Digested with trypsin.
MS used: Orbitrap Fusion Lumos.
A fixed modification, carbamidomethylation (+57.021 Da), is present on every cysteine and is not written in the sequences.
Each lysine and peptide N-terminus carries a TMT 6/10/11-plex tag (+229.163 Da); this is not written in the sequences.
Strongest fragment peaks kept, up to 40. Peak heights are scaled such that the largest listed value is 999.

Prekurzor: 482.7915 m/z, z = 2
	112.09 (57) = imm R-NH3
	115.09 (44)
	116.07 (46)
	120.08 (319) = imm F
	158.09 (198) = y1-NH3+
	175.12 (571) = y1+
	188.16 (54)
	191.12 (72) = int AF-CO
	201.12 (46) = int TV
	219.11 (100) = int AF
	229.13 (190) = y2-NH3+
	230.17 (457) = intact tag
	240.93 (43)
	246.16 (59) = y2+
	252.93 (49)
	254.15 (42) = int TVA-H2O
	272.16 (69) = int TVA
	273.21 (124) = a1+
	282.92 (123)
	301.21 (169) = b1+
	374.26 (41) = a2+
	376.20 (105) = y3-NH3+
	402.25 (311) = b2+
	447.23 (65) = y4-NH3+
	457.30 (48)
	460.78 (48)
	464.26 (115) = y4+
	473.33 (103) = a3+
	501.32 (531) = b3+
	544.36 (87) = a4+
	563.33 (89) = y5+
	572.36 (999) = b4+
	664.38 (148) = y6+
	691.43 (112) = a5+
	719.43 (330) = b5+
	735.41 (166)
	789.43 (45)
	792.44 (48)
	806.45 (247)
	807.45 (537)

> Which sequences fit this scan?
ATVAFAR, 0.99

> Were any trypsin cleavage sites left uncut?
Count: 0.